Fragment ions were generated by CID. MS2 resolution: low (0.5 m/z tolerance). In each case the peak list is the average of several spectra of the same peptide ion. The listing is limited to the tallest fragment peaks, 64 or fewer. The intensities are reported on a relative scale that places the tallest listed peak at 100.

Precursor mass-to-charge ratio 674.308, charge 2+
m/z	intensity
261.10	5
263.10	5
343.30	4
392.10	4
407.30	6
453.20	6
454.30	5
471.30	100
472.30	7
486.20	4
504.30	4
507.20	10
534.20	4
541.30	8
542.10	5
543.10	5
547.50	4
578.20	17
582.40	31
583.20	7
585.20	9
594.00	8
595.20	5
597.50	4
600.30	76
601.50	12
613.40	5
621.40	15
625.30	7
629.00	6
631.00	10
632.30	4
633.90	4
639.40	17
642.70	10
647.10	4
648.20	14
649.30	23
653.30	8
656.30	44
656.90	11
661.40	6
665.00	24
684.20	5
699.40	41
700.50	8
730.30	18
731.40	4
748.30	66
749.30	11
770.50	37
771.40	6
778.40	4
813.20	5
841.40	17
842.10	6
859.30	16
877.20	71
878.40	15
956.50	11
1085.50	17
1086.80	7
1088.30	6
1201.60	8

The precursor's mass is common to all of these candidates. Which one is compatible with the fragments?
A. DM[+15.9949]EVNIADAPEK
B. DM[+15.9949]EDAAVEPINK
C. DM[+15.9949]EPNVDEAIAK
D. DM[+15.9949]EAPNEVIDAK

B - DM[+15.9949]EDAAVEPINK. b and y ions matched to peaks: 6 for A, 17 for B, 7 for C and 6 for D.

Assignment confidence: confident
Matched peaks:
261.10  y2
263.10  b2
392.10  b3
453.20  y4-H2O
471.30  y4
472.30  y4 13C
507.20  b4
578.20  b5
600.30  y5
649.30  b6
699.40  y6
700.50  y6 13C
730.30  b7-H2O
731.40  b7-H2O 13C
748.30  b7
749.30  b7 13C
770.50  y7
771.40  y7 13C
841.40  y8
859.30  b8-H2O
877.20  b8
956.50  y9
1085.50  y10
1201.60  b11